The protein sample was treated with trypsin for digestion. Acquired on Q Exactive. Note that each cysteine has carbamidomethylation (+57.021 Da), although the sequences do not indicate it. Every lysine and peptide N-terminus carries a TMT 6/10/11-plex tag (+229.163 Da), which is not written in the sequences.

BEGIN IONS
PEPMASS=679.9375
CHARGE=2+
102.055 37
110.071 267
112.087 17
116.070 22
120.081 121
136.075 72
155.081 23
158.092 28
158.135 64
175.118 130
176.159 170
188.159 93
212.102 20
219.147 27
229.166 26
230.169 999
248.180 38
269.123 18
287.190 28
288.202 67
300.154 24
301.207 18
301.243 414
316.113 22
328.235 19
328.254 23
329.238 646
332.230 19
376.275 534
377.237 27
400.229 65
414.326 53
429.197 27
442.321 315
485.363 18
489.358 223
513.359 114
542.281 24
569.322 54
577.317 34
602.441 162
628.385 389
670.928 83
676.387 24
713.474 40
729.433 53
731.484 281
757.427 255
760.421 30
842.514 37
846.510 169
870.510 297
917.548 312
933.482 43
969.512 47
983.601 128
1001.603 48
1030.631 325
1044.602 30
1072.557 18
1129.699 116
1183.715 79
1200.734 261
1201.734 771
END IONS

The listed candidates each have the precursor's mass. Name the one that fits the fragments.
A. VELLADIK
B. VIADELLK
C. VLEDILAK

Answer: B
How many b and y ions match? 6 for A, 14 for B and 6 for C.

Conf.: 0.99
What each peak is:
376.275 y1 +K
489.358 y2 +L
602.441 y3 +L
731.484 y4 +E
846.510 y5 +D
917.548 y6 +A
1030.631 y7 +I
329.238 b1 +V
442.321 b2 +I
513.359 b3 +A
628.385 b4 +D
757.427 b5 +E
870.510 b6 +L
983.601 b7 +L
713.474 y4-H2O
301.243 a1
414.326 a2
485.363 a3
729.433 a5
842.514 a6
670.928 precursor-H2O 2+
300.154 internal IAD
316.113 internal ADE
429.197 internal IADE
102.055 imm. E
230.169 whole tag